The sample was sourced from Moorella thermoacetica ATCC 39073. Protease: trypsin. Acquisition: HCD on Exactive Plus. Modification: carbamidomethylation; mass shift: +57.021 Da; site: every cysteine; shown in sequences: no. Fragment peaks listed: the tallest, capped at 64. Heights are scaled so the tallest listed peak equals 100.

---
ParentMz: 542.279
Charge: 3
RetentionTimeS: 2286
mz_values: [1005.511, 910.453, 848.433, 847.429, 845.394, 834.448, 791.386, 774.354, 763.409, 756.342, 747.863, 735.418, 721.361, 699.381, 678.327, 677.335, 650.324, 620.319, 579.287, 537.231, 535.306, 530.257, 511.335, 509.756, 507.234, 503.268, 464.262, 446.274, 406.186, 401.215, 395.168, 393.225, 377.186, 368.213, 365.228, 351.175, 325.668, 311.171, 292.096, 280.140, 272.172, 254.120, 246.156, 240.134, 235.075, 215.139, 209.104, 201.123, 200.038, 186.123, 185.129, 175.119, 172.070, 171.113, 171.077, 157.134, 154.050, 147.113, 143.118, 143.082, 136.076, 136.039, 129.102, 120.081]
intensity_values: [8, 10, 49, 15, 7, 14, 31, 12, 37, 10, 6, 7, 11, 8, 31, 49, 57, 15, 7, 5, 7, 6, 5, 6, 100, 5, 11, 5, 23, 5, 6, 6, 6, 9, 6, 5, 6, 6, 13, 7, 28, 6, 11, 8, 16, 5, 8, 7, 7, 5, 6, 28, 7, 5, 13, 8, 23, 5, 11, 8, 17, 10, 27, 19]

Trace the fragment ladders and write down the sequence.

Precursor record: m/z 542.279 | charge 3+ | neutral mass 1623.815 Da.

y-ion series, C-terminus onward, starting at 19.018 (water plus a proton):
y1 175.119: +156.101 = R
y2 246.156: +71.037 = A
y3 406.186: +160.030 = C(+57.02)
y4 507.234: +101.048 = T
y5 620.319: +113.085 = L/I
y6 677.335: +57.016 = G
y7 791.386: +114.051 = N
Remaining mass between the last y ion and MH+: 833.44 = residues not identified by this step

We read the b series from the N-terminus, starting from a proton (1.007):
b2 185.129: +184.122 = a gap that may be A + L/I (this step gives no order)
b4 393.225: +208.096 = a gap that may be A + H (this step gives no order)
b5 464.262: +71.037 = A
b? 650.324: +186.062 = a gap that may be W, or A + D, or E + G (this step gives no order)
b? 763.409: +113.085 = L/I
b? 834.448: +71.039 = A
b? 1005.511: +171.063 = a gap that may be G + N (this step gives no order)

That gives <184.122><208.096>A<186.062>LANGLTCAR; these steps do not settle the rest. L = Leu or Ile.

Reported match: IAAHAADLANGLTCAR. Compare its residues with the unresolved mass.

Gap 184.122 -> IA (184.121)
Gap 208.096 -> AH (208.096)
Gap 186.062 -> AD (186.064)
The whole peptide comes to 1623.815 Da, against 1623.815 measured.

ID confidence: 99%
Assigned peaks: y1 = 175.119 | y2 = 246.156 | y3 = 406.186 | y4 = 507.234 | y4²⁺ = 254.120 | y5 = 620.319 | y6 = 677.335 | y7 = 791.386 | b2 = 185.129 | b4 = 393.225 | b5 = 464.262 | b7 = 650.324 | b7²⁺ = 325.668 | b8 = 763.409 | b9 = 834.448 | b11 = 1005.511 | y7-NH3 = 774.354 | y8-NH3 = 845.394 | y15-NH3²⁺ = 747.863 | a2 = 157.134 | a4 = 365.228 | a8 = 735.418 | int AA = 143.082 | int GL-CO = 143.118 | int GL = 171.113 | int NG = 172.070 | int AH = 209.104 | int LT = 215.139 | int AAH = 280.140 | int AAHA = 351.175 | int HAAD = 395.168
Likely co-fragmented peptide: SM[Oxidation]GLFEEPR [z=2] - b2 = 235.075 | y2 = 272.172 | b3 = 292.096 | y3 = 401.215 | y4 = 530.257 | y7 = 847.429